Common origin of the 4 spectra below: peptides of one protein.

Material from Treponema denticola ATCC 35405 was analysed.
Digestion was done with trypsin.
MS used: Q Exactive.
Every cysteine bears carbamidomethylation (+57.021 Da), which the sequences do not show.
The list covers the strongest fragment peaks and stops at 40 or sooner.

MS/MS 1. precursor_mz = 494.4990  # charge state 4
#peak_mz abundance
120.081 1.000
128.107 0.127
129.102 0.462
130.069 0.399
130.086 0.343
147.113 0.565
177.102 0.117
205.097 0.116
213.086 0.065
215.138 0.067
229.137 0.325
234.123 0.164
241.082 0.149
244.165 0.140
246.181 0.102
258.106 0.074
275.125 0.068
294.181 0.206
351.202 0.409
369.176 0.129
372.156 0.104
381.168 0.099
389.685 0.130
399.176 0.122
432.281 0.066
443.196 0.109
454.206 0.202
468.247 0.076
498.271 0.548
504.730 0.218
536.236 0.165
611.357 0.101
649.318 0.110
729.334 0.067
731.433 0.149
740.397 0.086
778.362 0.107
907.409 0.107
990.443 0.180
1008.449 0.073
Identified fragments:
- 120.081: Imm-F
- 129.102: y1-H2O+
- 130.086: y1-NH3+
- 147.113: y1+
- 177.102: FG-CO internal
- 205.097: FG internal
- 234.123: a2+
- 258.106: QE internal
- 275.125: HH internal
- 294.181: y2+
- 351.202: y3+
- 381.168: b3-H2O+
- 389.685: b6++
- 399.176: b3+
- 454.206: b7++
- 498.271: y4+
- 504.730: b8++
- 536.236: b4+
- 611.357: y5+
- 649.318: b5+
- 740.397: y6+
- 778.362: b6+
- 907.409: b7+
- 990.443: b8-H2O+
- 1008.449: b8+
Call: NFHHLEETVQEIFGFK 99%

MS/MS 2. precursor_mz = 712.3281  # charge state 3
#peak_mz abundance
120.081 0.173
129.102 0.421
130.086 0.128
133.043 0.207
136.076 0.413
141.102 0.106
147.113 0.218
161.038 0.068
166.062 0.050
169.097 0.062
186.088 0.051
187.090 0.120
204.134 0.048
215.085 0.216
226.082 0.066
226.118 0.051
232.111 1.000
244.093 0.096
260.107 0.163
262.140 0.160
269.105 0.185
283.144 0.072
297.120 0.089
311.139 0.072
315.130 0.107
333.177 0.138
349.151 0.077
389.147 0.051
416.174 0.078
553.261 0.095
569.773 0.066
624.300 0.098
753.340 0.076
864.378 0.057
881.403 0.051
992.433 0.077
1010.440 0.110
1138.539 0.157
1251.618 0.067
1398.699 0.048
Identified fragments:
- 120.081: Imm-F
- 129.102: y1-H2O+
- 130.086: y1-NH3+
- 133.043: a1+
- 136.076: Imm-Y
- 147.113: y1+
- 186.088: NA internal
- 226.082: EN-H2O internal
- 232.111: a2+
- 244.093: EN internal
- 260.107: b2+
- 262.140: y2+
- 283.144: YF-CO internal
- 297.120: ENA-H2O internal
- 311.139: YF internal
- 315.130: ENA internal
- 333.177: y3+
- 349.151: NAY internal
- 389.147: b3+
- 553.261: y5+
- 569.773: y10++
- 624.300: y6+
- 753.340: y7+
- 864.378: y8-NH3+
- 881.403: y8+
- 992.433: y9-H2O+
- 1010.440: y9+
- 1138.539: y10+
- 1251.618: y11+
- 1398.699: y12+
Call: CVENAYFIKEQEAGYADK 99%

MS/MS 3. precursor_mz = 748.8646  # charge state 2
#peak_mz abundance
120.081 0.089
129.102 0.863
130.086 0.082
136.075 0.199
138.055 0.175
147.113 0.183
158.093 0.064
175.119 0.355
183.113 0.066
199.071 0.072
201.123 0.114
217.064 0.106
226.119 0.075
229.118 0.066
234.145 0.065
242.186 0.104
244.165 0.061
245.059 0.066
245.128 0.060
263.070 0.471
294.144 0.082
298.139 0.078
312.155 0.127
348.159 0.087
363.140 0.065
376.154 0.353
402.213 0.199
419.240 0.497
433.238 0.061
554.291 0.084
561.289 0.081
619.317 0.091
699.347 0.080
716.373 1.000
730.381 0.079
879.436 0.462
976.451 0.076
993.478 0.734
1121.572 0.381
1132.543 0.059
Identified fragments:
- 120.081: Imm-F
- 136.075: Imm-Y
- 158.093: y1-NH3+
- 175.119: y1+
- 199.071: b2-CH4SO+
- 201.123: DI-CO internal
- 229.118: DI internal
- 242.186: IK internal
- 245.059: b2-H2O+
- 245.128: PF internal
- 263.070: b2+
- 298.139: PAE internal
- 312.155: b3-CH4SO+
- 348.159: a3+
- 376.154: b3+
- 402.213: y3-NH3+
- 419.240: y3+
- 554.291: b5-CH4SO+
- 561.289: y9++
- 619.317: y5+
- 699.347: y6-NH3+
- 716.373: y6+
- 879.436: y7+
- 976.451: y8-NH3+
- 993.478: y8+
- 1121.572: y9+
Call: M[+15.9949]DIKNYPAEPFR 99%

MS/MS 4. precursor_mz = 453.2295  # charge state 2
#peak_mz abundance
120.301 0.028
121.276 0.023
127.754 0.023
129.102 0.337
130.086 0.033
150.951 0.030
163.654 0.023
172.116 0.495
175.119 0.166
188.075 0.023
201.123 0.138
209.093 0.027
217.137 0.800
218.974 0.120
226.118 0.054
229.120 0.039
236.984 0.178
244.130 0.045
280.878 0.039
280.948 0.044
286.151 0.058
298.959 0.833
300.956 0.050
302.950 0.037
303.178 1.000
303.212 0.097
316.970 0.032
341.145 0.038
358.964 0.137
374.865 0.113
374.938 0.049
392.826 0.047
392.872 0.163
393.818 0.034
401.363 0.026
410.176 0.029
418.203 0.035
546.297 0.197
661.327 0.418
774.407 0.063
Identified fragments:
- 175.119: y1+
- 201.123: ID-CO internal
- 217.137: a2+
- 229.120: ID internal
- 244.130: DK internal
- 286.151: y2-NH3+
- 303.178: y2+
- 418.203: y3+
- 546.297: y4+
- 661.327: y5+
- 774.407: y6+
Call: MIDKDQR 99%

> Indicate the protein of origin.
Tyrosine phenol-lyase (tpl, Q73NN4).

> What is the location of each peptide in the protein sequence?
MDIKNYPAEPFR (1-12), MIDKDQR (21-27), NFHHLEETVQEIFGFK (79-94), CVENAYFIKEQEAGYADK (221-238).

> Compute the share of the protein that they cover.
Coverage: 53 of 459 residues, 12%.